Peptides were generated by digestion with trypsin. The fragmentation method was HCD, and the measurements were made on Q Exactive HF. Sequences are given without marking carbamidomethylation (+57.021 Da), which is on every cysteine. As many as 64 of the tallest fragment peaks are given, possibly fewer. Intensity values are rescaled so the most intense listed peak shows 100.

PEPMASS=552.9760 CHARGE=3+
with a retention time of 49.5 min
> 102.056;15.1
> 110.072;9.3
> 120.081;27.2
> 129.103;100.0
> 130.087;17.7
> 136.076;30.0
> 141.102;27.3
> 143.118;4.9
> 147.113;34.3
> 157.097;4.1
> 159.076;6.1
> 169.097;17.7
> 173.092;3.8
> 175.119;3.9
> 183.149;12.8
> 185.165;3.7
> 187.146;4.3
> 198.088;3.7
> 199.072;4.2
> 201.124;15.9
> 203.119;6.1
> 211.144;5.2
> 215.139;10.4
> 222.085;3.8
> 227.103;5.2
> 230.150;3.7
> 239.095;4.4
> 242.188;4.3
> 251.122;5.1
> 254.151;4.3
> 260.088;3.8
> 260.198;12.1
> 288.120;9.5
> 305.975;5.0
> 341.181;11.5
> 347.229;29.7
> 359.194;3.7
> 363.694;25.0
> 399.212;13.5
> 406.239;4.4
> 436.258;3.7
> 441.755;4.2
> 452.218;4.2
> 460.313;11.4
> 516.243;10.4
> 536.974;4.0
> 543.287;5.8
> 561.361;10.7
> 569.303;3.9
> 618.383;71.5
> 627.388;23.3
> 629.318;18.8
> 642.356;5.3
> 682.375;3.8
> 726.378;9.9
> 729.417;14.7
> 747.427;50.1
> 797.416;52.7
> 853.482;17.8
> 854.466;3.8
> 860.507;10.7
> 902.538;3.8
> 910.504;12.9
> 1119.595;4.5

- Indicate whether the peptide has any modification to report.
  No, none.

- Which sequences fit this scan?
  APIKQSGDLEGTLSIK
Probability: 99%

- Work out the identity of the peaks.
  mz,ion
147.11,y(1) +K
260.20,y(2) +I
347.23,y(3) +S
460.31,y(4) +L
561.36,y(5) +T
618.38,y(6) +G
747.43,y(7) +E
860.51,y(8) +L
1119.60,y(11) +SGD
169.10,b(2) +AP
797.42,b(8)
399.21,b(8)++
910.50,b(9) +L
129.10,y(1)-H2O
130.09,y(1)-NH3
242.19,y(2)-H2O
729.42,y(7)-H2O
141.10,a(2)
159.08,int(GT)
183.15,int(PI-CO)
187.15,int(TL-CO)
201.12,int(LS)
211.14,int(PI)
215.14,int(TL)
260.09,int(SGD)
288.12,int(EGT)
359.19,int(GTLS)
102.06,E immonium